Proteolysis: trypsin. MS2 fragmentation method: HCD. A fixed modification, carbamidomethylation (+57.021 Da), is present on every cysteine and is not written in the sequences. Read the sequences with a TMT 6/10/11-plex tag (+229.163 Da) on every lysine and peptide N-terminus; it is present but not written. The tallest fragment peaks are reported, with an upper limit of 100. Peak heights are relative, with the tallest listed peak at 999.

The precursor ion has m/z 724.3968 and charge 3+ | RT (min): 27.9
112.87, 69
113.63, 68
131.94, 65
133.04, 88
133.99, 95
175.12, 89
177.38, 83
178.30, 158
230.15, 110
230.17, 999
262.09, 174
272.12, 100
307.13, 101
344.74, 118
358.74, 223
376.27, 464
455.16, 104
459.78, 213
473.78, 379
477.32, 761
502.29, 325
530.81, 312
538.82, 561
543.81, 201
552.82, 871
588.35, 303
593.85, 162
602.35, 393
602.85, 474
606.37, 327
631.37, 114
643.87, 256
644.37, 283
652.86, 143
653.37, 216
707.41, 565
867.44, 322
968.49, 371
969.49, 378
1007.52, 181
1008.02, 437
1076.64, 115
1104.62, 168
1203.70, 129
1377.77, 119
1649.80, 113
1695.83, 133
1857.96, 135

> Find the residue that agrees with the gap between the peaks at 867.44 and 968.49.
The gap equals 101.05 and corresponds to threonine (T), which has a residue mass of 101.05.

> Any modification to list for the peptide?
No.

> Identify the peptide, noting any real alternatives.
KETEGTVTCTETK
Confidence: high, 99%

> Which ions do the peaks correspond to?
376.27 is y1 +K, 477.32 is y2 +T, 606.37 is y3 +E, 707.41 is y4 +T, 867.44 is y5 +C, 968.49 is y6 +T, 358.74 is b2²⁺ +KE, 473.78 is b4²⁺ +TE, 502.29 is b5²⁺ +G, 1104.62 is b6 +T, 552.82 is b6²⁺, 1203.70 is b7 +V, 602.35 is b7²⁺, 588.35 is y3-H2O, 543.81 is b6-H2O²⁺, 643.87 is b8-H2O²⁺, 644.37 is b8-NH3²⁺, 1076.64 is a6, 262.09 is internal TC, 133.04 is Imm-C(cam), 230.17 is intact tag, 602.85 is b7²⁺ 13C, 969.49 is y6 13C

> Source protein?
Biorientation of chromosomes in cell division protein 1-like 1 (Bod1l, E9Q6J5, Mus musculus), residues 1696 to 1708.